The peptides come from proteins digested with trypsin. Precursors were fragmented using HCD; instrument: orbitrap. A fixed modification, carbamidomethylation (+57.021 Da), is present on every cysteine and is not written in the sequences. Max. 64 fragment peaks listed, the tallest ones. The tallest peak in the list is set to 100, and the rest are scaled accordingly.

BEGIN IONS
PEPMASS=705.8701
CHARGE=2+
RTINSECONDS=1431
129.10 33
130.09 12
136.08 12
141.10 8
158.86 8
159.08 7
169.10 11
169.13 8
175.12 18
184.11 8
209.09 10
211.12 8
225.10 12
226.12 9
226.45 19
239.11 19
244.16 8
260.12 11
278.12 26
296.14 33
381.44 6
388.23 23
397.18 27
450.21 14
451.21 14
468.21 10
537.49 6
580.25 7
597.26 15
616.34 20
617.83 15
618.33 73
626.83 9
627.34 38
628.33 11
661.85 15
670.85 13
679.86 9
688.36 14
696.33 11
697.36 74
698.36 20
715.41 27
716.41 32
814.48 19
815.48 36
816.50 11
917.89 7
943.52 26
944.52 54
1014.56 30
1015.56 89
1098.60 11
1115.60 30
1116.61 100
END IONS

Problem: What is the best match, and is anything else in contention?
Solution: ASHTAEVVLDNVR
Confidence: 0.99

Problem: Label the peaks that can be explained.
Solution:
* 159.08 = b2
* 175.12 = y1
* 211.12 = internal HT-CO
* 225.10 = internal SH
* 239.11 = internal HT
* 278.12 = b3-H2O
* 296.14 = b3
* 388.23 = y3
* 397.18 = b4
* 450.21 = b5-H2O
* 468.21 = b5
* 597.26 = b6
* 616.34 = y5
* 617.83 = y11-H2O^2
* 618.33 = y11-NH3^2
* 626.83 = y11^2
* 661.85 = y12-NH3^2
* 696.33 = b7
* 697.36 = precursor-NH3^2
* 715.41 = y6
* 814.48 = y7
* 943.52 = y8
* 1014.56 = y9
* 1115.60 = y10